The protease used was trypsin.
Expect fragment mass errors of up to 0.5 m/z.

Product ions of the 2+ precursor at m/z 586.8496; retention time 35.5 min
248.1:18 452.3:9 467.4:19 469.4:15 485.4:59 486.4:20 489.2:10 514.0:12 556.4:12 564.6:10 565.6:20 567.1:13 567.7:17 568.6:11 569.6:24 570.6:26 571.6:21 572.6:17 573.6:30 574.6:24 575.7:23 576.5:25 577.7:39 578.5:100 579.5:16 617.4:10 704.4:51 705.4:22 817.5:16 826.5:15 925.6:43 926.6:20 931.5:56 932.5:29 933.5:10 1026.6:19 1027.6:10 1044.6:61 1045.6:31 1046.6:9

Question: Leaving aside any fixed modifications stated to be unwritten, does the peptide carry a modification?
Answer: No, none.

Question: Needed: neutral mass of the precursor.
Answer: 1171.685 Da, the result of (m/z minus 1.00728) times 2.

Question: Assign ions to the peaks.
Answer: 248.1: y2, 489.2: y5, 617.4: y6, 704.4: y7, 817.5: y8, 931.5: y9, 1044.6: y10, 469.4: b4, 556.4: b5, 826.5: b8, 925.6: b9, 1026.6: b10, 452.3: b4-17, 514.0: b10^2+ or y10-18^2+, 577.7: p-18^2+, 705.4: y7 M+1, 926.6: b9 M+1, 932.5: y9 M+1, 1045.6: y10 M+1

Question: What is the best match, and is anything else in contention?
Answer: KLNISQAAVTK (prob. 0.90)

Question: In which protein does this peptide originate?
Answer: Adc operon repressor AdcR (adcR, M1X897, Streptococcus agalactiae), residues 60 to 70 (not unique: other genes encoding it, 1).

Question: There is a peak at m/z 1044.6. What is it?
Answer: The peak at m/z 1044.6 is y10: the last 10 residues (LNISQAAVTK), charge 1+.

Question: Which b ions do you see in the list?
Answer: b4, b5, b8, b9 and b10.

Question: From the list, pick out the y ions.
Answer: y2, y5, y6, y7, y8, y9 and y10.